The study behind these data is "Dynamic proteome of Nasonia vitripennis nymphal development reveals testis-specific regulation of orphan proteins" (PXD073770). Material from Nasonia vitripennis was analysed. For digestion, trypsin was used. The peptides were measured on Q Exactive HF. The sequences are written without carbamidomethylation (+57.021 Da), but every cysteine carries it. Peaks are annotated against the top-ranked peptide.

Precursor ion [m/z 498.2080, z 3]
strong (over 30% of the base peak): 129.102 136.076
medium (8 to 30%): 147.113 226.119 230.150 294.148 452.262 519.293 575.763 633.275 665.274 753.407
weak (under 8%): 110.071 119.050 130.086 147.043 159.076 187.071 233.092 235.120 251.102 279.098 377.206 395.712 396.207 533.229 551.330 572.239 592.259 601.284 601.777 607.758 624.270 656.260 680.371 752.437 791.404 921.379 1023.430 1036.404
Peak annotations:
mz,ion
147.113,y1
294.148,y2
572.239,y4
607.758,y9++
665.274,y10++
279.098,b2
921.379,b7
129.102,y1-H2O
130.086,y1-NH3
230.150,y2-CH4SO
575.763,y9-CH4SO++
633.275,y10-CH4SO++
251.102,a2
110.071,immonium H
136.076,immonium Y
Candidate peptides:
* YDM(ox)EHTKYDM(ox)K, 0.99
Formula: C63H93N15O23S2
Calculated mass: 1491.6010 Da
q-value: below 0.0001
Measured neutral mass: 1491.602 Da
Order taken from the database: M3-K7, Y8-D9